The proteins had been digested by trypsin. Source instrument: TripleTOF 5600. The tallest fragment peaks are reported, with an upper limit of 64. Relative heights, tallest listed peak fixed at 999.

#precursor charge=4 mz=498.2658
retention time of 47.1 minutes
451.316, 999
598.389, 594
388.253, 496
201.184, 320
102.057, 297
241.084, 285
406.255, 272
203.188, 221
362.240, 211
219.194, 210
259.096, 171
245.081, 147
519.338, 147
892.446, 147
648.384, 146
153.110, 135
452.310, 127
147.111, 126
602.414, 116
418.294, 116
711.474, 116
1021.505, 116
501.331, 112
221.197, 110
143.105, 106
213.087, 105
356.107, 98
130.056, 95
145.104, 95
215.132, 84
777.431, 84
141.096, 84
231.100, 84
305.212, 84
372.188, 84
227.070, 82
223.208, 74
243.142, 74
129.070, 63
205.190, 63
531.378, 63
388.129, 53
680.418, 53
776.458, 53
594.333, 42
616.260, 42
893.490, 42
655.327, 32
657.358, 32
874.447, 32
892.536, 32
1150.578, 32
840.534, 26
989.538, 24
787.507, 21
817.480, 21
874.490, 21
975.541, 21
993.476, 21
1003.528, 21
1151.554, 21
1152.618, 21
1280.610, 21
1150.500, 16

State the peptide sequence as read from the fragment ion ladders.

Precursor at m/z 498.2658 and 4+, hence neutral mass 1989.034 Da.

Beginning at water plus a proton (19.018), read the y ions from the C-terminus:
y1 451.316: +432.298 = K(+304.21)
y2 598.389: +147.073 = F
y3 711.474: +113.085 = L/I
From the end of the y ladder to the whole peptide (MH+): 1278.57 = a gap that this step does not resolve

b ladder as read from the N-terminus, with a proton (1.007) as the base:
b1 406.255: +405.248 = T with the terminal +304.21
b2 519.338: +113.083 = L/I
b3 648.384: +129.046 = E
b4 777.431: +129.047 = E
b5 892.446: +115.015 = D
b6 1021.505: +129.059 = E

Joining the ladders at b 1021.505 and y 711.474: 258.07 = a mass that would fit E + E

Putting the steps together: (+304.21)-TLEEDE<258.07>LFK(+304.21). This is not a full sequence. Read L as L or I.

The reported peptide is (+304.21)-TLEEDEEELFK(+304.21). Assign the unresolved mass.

The gap of 258.07 is EE, calculated 258.085.
The whole peptide comes to 1989.040 Da, against 1989.034 measured.

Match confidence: 99%
Fragment annotation:
305.21: intact tag
406.26: b_1
451.32: y_1
501.33: b_2-H2O
519.34: b_2
598.39: y_2
648.38: b_3
711.47: y_3
777.43: b_4
874.45: b_5-H2O
892.45: b_5
1021.51: b_6